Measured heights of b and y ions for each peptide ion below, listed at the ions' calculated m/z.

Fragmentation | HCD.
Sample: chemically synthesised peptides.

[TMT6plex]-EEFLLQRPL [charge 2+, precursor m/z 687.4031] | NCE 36
> 132.102=2.00 y1
> 229.155=85.99 y2
> 359.213=35.01 b1
> 385.256=9.00 y3
> 488.255=42.99 b2
> 513.314=10.00 y4
> 573.329=100.00 b7 2+
> 621.856=7.00 b8 2+
> 626.398=15.00 y5
> 635.324=52.00 b3
> 739.482=12.00 y6
> 748.408=91.02 b4
> 861.492=45.00 b5
> 886.551=28.00 y7
> 989.551=25.00 b6
> 1015.594=18.01 y8

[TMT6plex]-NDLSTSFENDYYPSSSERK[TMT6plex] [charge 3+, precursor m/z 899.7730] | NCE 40
> 266.692=8.00 y2 2+
> 331.213=2.00 y3 2+
> 344.213=21.00 b1
> 374.729=2.00 y4 2+
> 376.276=31.01 y1
> 418.245=3.00 y5 2+
> 459.240=100.00 b2
> 510.288=30.00 y7 2+
> 532.377=9.00 y2
> 572.324=37.01 b3
> 591.819=10.00 y8 2+
> 659.356=35.01 b4
> 661.419=2.00 y3
> 673.351=23.00 y9 2+
> 730.865=2.00 y10 2+
> 748.451=4.00 y4
> 760.404=25.00 b5
> 787.886=3.00 y11 2+
> 835.484=6.00 y5
> 847.436=42.99 b6
> 852.407=2.00 y12 2+
> 922.516=9.00 y6
> 969.458=1.00 y14 2+
> 994.504=16.00 b7
> 1019.568=79.98 y7
> 1063.497=1.00 y16 2+
> 1123.547=15.00 b8
> 1182.632=17.00 y8
> 1237.590=5.00 b9
> 1345.695=13.00 y9
> 1352.617=26.00 b10
> 1460.722=3.00 y10
> 1515.680=2.00 b11
> 1574.765=3.00 y11
> 1678.743=1.00 b12
> 1703.807=2.00 y12
> 1850.876=1.00 y13

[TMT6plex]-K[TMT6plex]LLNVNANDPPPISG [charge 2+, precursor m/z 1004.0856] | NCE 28
> 373.208=5.00 y4
> 470.261=39.99 y5
> 567.314=100.00 y6
> 587.428=4.00 b1
> 606.397=3.00 b7 2+
> 663.419=3.00 b8 2+
> 682.341=3.00 y7
> 720.932=77.00 b9 2+
> 769.459=23.00 b10 2+
> 813.596=3.00 b3
> 817.985=7.00 b11 2+
> 923.054=5.00 b13 2+
> 927.639=3.00 b4
> 966.570=3.00 b14 2+
> 1026.708=4.00 b5
> 1140.750=2.00 b6
> 1211.788=2.00 b7
> 1325.831=5.00 b8
> 1440.858=31.01 b9
> 1537.910=2.00 b10

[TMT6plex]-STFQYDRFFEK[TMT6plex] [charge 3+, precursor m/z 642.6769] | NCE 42
> 317.202=45.00 b1
> 326.697=2.00 y3 2+
> 376.276=100.00 y1
> 400.231=13.00 y4 2+
> 418.250=72.02 b2
> 478.282=64.99 y5 2+
> 505.318=62.99 y2
> 535.795=3.00 y6 2+
> 564.288=20.00 b7 2+
> 565.318=68.99 b3
> 617.327=6.00 y7 2+
> 637.822=2.00 b8 2+
> 652.387=60.99 y3
> 681.356=4.00 y8 2+
> 693.377=62.99 b4
> 711.356=4.00 b9 2+
> 754.890=6.00 y9 2+
> 775.878=7.00 b10 2+
> 799.455=45.00 y4
> 805.414=6.00 y10 2+
> 856.440=11.00 b5
> 971.467=34.01 b6
> 1233.646=2.00 y7

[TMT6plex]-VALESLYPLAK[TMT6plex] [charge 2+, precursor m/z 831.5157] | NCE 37
> 329.239=38.99 b1
> 376.276=31.01 y1
> 400.276=41.99 b2
> 447.313=27.00 y2
> 513.360=26.00 b3
> 560.397=5.00 y3
> 642.402=35.01 b4
> 657.450=100.00 y4
> 729.434=43.99 b5
> 820.513=29.00 y5
> 842.518=36.01 b6
> 933.597=6.00 y6
> 1005.582=30.00 b7
> 1020.629=12.00 y7
> 1102.635=1.00 b8
> 1149.672=7.00 y8
> 1215.719=3.00 b9
> 1262.756=5.00 y9
> 1286.756=2.00 b10
> 1333.793=8.00 y10

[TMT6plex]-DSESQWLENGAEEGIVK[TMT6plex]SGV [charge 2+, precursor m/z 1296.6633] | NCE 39
> 345.197=42.99 b1
> 432.229=13.00 b2
> 561.272=43.99 b3
> 619.398=58.01 y4
> 648.304=36.01 b4
> 718.466=37.99 y5
> 776.362=100.00 b5
> 831.550=6.00 y6
> 888.572=29.00 y7
> 962.442=54.98 b6
> 1017.614=11.00 y8
> 1075.526=31.01 b7
> 1146.657=7.00 y9
> 1204.568=23.00 b8
> 1217.694=7.00 y10
> 1274.715=14.00 y11
> 1318.611=9.00 b9
> 1375.633=5.00 b10
> 1388.758=8.00 y12
> 1446.670=6.00 b11
> 1517.801=8.00 y13
> 1704.755=6.00 b13

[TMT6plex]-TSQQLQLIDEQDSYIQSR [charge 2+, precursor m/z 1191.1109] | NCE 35
> 175.119=18.99 y1
> 262.151=10.00 y2
> 331.218=23.00 b1
> 390.210=10.00 y3
> 418.250=18.01 b2
> 503.294=9.00 y4
> 546.308=33.01 b3
> 666.357=7.00 y5
> 674.367=60.99 b4
> 753.389=100.00 y6
> 787.451=37.01 b5
> 868.416=8.00 y7
> 915.510=60.01 b6
> 996.474=18.99 y8
> 1028.594=36.01 b7
> 1125.517=60.01 y9
> 1141.678=25.00 b8
> 1240.544=27.00 y10
> 1256.705=30.00 b9
> 1353.628=22.00 y11
> 1385.747=7.00 b10
> 1466.712=20.00 y12
> 1594.771=13.00 y13
> 1628.833=11.00 b12
> 1707.855=12.00 y14
> 1715.865=2.00 b13
> 1835.913=5.00 y15
> 1963.972=2.00 y16

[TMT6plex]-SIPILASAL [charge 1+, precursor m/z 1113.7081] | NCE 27
> 317.202=12.00 b1
> 430.286=100.00 b2
> 474.292=3.00 y5
> 527.339=4.00 b3
> 640.423=49.00 b4
> 684.429=40.99 y7
> 753.507=60.01 b5
> 797.513=5.00 y8
> 824.544=66.99 b6
> 911.576=38.99 b7
> 982.613=37.01 b8

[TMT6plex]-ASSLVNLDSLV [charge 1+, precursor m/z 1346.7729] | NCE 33
> 388.239=23.00 b2
> 475.271=62.01 b3
> 588.355=100.00 b4
> 687.424=98.00 b5
> 801.467=93.02 b6
> 914.551=42.99 b7
> 1029.578=91.99 b8
> 1116.610=41.99 b9
> 1229.694=22.00 b10

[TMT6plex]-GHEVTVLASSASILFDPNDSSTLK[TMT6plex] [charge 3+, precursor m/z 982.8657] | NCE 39
> 326.684=17.00 b4 2+
> 376.276=72.02 y1
> 377.208=68.99 b5 2+
> 424.251=11.00 b2
> 426.742=83.98 b6 2+
> 483.285=100.00 b7 2+
> 489.360=31.01 y2
> 518.803=64.99 b8 2+
> 545.801=9.00 y8 2+
> 562.319=17.00 b9 2+
> 590.407=29.00 y3
> 652.362=26.00 b4
> 677.440=15.00 y4
> 753.409=30.00 b5
> 764.472=37.99 y5
> 852.478=54.98 b6
> 879.498=17.00 y6
> 965.562=34.01 b7
> 1036.599=20.00 b8
> 1090.594=77.98 y8
> 1205.621=24.00 y9
> 1352.690=18.01 y10
> 1465.774=13.00 y11